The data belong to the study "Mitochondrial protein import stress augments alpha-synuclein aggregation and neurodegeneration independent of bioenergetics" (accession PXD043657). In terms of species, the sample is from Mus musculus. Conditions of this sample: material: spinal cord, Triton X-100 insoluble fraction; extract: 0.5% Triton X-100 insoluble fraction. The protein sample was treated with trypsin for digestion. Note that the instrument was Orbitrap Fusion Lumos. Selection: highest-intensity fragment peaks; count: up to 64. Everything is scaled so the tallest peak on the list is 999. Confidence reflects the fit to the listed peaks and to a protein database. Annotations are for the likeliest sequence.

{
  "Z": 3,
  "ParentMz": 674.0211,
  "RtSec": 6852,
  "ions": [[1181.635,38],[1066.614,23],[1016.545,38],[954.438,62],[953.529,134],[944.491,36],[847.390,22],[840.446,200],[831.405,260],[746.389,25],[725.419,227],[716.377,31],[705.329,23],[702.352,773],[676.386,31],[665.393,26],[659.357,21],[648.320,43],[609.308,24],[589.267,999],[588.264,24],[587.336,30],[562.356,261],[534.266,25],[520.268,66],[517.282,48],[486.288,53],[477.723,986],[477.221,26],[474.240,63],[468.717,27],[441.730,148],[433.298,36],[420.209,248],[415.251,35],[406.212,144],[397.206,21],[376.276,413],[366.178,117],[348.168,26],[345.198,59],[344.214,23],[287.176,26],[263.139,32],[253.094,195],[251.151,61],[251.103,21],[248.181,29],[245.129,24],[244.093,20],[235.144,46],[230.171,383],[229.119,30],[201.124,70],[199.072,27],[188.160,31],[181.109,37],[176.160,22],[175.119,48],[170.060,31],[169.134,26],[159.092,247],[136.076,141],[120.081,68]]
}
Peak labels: [(376.276, "y1 +K[+229.1629]"), (562.356, "y2 +W"), (725.419, "y3 +Y"), (840.446, "y4 +D"), (953.529, "y5 +L"), (1066.614, "y6 +I"), (1181.635, "y7 +D"), (345.198, "b1 +[+229.1629]-D"), (474.240, "b2 +E"), (589.267, "b3 +D"), (702.352, "b4 +L"), (420.209, "b5++ +H"), (954.438, "b6 +D"), (477.723, "b6++"), (534.266, "b7++ +I"), (648.320, "b9++ +LD"), (468.717, "b6-H2O++"), (201.124, "internal DL-CO"), (229.119, "internal DL"), (251.151, "internal LH"), (253.094, "internal HD"), (366.178, "internal DLH"), (136.076, "imm(Y)"), (159.092, "imm(W)"), (230.171, "intact tag")]
Best candidate: [+229.1629]-DEDLHDILDYWK[+229.1629] (99%)
Molecular formula: C87[13C]8H140N18[15N]2O28
Mass error: +3.0 ppm
Share of listed intensity explained: 77%
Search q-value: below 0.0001